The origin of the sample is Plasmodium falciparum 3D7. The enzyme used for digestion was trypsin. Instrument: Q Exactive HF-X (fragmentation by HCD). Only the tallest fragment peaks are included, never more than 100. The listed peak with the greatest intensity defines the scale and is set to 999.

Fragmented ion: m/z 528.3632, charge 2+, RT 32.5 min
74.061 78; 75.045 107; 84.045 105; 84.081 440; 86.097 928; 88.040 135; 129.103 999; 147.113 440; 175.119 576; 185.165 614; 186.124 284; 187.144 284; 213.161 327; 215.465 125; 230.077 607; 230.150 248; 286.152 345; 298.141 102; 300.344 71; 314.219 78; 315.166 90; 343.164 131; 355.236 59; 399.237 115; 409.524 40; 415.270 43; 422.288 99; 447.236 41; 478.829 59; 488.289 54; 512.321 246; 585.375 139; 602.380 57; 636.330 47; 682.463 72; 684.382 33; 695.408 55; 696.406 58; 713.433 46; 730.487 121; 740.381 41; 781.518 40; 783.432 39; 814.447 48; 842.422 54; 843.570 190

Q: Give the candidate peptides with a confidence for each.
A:
1. VLLKDLVKK (very strong, 99%)

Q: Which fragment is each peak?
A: [(129.103, "y(1)-H2O"), (86.097, "immonium L/I"), (185.165, "a(2)"), (84.081, "immonium K-NH3"), (147.113, "y(1)"), (213.161, "b(2)"), (843.570, "y(7)"), (88.040, "immonium D"), (730.487, "y(6)"), (422.288, "y(7)++"), (682.463, "b(6)"), (478.829, "y(8)++"), (602.380, "y(5)"), (781.518, "b(7)")]